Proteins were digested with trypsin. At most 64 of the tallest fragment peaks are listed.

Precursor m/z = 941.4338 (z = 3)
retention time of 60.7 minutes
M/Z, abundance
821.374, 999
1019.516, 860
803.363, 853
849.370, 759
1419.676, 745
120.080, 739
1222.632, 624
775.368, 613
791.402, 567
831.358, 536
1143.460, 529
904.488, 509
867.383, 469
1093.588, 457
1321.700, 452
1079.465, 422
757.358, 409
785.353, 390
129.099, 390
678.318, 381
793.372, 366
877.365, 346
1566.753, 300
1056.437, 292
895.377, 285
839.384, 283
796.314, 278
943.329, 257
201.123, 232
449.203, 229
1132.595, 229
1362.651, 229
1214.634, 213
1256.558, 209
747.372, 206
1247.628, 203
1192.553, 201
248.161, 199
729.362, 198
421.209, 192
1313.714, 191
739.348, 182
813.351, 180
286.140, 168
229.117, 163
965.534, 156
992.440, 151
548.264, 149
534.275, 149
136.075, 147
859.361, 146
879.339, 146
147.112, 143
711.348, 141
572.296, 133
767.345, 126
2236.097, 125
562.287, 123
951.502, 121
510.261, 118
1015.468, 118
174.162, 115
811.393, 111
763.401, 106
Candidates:
1. RTEYQLLDIDDGFLSLM[+15.9949]NM[+15.9949]DGDTK [99%]
PTMs: oxidation on M17 and oxidation on M19; Chemical formula: C119H188N30O45S2; Calculated monoisotopic mass: 2821.2786 Da; Share of listed intensity explained: 40%; Cleavages seen: 14 of 23; Neutral mass: 2821.280 Da; Stretches of unproven order: R1-Q5, L16-M17, N18-D22
Peak identities:
| m/z | ion |
|---|---|
| 1019.516 | b8+ |
| 1419.676 | b12+ |
| 120.080 | imm. F |
| 775.368 | b13-NH3++ |
| 791.402 | b6+ |
| 1143.460 | y10+ |
| 904.488 | b7+ |
| 1079.465 | y10-CH4SO+ |
| 678.318 | b5+ |
| 1566.753 | b13+ |
| 1056.437 | y9+ |
| 796.314 | y7+ |
| 1132.595 | b9+ |
| 1362.651 | b11+ |
| 1256.558 | y11+ |
| 1247.628 | b10+ |
| 1192.553 | y11-CH4SO+ |
| 248.161 | y2+ |
| 992.440 | y9-CH4SO+ |
| 136.075 | imm. Y |
| 147.112 | y1+ |
| 510.261 | b8++ |